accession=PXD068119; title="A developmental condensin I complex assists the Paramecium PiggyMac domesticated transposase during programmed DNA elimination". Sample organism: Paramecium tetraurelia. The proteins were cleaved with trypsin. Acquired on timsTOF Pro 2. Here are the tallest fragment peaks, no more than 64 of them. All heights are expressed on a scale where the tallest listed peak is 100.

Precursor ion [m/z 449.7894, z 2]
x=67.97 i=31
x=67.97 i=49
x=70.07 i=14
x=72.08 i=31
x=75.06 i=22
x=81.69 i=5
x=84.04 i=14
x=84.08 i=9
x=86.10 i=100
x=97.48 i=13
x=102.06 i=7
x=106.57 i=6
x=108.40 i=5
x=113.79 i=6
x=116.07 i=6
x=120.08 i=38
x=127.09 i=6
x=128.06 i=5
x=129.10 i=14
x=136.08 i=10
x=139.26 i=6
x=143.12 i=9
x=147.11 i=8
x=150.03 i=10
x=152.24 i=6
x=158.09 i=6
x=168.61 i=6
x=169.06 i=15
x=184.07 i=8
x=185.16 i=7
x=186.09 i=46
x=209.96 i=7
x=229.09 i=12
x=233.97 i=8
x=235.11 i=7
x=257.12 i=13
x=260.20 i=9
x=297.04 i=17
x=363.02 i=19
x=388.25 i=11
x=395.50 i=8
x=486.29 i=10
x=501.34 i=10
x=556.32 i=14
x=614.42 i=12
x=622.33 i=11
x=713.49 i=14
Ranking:
1) GQVIIQLK (confidence 99%)
Chemical formula: C41H75N11O11; Matched intensity: 43%; Bond coverage: 6 of 7; Order taken from the database: G1-Q2
Marked peaks: {"Imm-V": 72.08, "Imm-Q-NH3": 84.04, "Imm-K-NH3": 84.08, "Imm-L/I": 86.10, "y(1)-H2O": 129.10, "y(1)": 147.11, "a(2)": 158.09, "b(2)-NH3": 169.06, "b(2)": 186.09, "y(2)": 260.20, "y(3)": 388.25, "y(4)": 501.34, "y(5)": 614.42, "y(6)": 713.49}